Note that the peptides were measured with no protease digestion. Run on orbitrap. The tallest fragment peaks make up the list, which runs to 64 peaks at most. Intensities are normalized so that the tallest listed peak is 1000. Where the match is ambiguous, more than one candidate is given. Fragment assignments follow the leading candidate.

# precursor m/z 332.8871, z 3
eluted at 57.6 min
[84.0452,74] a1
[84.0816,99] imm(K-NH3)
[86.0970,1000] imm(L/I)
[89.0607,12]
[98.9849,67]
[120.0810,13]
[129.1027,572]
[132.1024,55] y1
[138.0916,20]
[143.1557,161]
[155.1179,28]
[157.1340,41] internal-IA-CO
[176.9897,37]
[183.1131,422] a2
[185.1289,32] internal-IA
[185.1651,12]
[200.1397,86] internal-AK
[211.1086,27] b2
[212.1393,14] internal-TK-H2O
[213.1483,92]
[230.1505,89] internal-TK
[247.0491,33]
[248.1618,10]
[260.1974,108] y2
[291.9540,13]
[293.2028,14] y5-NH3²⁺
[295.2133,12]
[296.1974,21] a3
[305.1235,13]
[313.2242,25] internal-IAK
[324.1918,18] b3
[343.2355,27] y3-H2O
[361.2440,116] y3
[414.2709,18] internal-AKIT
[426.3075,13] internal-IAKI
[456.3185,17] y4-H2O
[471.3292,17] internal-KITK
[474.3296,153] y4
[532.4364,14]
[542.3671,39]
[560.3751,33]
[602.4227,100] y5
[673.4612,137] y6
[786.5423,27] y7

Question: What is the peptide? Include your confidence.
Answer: {"[Gln->pyro-Glu]-QVIAKITKL": 0.99}

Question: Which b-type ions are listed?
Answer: b2 and b3.

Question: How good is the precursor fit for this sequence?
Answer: Using the theoretical m/z of 332.8866, one obtains an error of +1.6 ppm.

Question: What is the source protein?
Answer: Ran-binding protein 17 (RANBP17, Q9H2T7), residues 109 to 117.